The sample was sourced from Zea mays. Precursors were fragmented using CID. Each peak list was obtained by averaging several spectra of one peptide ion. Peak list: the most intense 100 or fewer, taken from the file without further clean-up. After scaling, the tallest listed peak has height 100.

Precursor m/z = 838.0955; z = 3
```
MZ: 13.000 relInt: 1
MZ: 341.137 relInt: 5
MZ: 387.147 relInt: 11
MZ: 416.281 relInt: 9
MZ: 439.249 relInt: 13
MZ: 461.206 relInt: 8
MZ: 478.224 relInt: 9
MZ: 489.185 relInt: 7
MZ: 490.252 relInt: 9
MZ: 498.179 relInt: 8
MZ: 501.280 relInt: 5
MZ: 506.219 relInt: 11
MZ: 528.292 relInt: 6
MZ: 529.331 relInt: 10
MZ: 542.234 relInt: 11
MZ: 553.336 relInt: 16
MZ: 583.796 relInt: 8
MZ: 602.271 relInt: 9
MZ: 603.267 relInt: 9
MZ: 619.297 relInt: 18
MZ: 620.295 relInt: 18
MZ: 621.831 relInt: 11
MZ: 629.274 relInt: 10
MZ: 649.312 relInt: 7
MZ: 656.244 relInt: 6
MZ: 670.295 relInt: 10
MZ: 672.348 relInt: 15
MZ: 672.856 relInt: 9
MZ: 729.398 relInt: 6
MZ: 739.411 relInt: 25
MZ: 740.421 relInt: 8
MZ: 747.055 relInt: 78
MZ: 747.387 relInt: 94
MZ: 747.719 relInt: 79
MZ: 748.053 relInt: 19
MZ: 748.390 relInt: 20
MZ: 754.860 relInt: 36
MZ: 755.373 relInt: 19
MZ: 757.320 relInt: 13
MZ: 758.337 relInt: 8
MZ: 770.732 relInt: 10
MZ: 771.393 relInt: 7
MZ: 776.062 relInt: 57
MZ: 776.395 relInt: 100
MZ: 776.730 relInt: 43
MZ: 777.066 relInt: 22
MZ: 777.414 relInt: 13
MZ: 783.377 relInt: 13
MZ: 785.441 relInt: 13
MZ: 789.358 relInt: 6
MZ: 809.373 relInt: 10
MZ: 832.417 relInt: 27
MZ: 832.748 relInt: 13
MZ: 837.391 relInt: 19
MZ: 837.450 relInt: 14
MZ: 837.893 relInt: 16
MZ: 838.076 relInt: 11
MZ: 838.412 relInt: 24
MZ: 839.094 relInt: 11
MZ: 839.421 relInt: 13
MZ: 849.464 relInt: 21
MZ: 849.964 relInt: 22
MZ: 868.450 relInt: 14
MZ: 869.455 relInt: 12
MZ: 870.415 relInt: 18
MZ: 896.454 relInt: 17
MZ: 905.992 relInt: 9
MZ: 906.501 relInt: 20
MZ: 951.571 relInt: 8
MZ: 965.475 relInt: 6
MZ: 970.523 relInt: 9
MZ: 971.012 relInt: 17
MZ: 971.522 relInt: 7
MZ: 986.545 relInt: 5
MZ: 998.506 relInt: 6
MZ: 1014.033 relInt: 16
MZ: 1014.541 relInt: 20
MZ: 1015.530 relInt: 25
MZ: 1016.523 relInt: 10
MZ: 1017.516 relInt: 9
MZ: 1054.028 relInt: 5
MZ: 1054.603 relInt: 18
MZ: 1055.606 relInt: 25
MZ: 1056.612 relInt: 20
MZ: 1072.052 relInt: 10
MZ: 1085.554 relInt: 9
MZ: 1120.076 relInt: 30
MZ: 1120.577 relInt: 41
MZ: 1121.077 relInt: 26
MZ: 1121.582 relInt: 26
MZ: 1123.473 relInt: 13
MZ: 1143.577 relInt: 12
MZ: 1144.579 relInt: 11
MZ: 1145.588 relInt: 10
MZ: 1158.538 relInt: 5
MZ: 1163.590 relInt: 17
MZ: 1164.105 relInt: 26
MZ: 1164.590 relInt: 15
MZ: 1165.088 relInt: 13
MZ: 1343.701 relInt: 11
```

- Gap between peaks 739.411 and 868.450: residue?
  The distance between the peaks is 129.039, which fits the residue mass of glutamate (E), 129.043.

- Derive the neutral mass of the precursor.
  2511.265 Da, i.e. (m/z − 1.00728) × 3.

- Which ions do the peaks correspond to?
  387.147 SPDS internal | 416.281 y4 | 542.234 PDSEI internal | 553.336 y5 | 621.831 y10(2+) | 670.295 PDSEIQ internal | 672.348 y11(2+) | 672.856 y11(2+)+i | 739.411 y6 | 740.421 y6+i | 747.055 y19(3+) | 747.387 y19(3+)+i | 747.719 y19(3+)+2i | 748.053 y19(3+)+3i | 776.062 y20(3+) | 776.395 y20(3+)+i | 776.730 y20(3+)+2i | 777.066 y20(3+)+3i | 785.441 y13(2+) | 832.417 p-NH3(3+) | 832.748 p-NH3(3+)+i | 838.076 p(3+) | 838.412 p(3+)+i | 849.464 y14(2+) | 849.964 y14(2+)+i | 868.450 y7 | 869.455 y7+i | 905.992 y15(2+) | 906.501 y15(2+)+i | 970.523 y16(2+) | 971.012 y16(2+)+i | 971.522 y16(2+)+2i | 998.506 y8-NH3 | 1014.033 y17(2+) | 1014.541 y17(2+)+i | 1015.530 y8 | 1016.523 y8+i | 1017.516 y8+2i | 1120.076 y19(2+) | 1120.577 y19(2+)+i | 1121.077 y19(2+)+2i | 1121.582 y19(2+)+3i | 1143.577 y9 | 1144.579 y9+i | 1145.588 y9+2i | 1163.590 y20(2+) | 1164.105 y20(2+)+i | 1164.590 y20(2+)+2i | 1165.088 y20(2+)+3i | 1343.701 y11

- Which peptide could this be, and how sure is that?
  GESPDSEIQLLTVQFEWHGVLK (confidence 99%)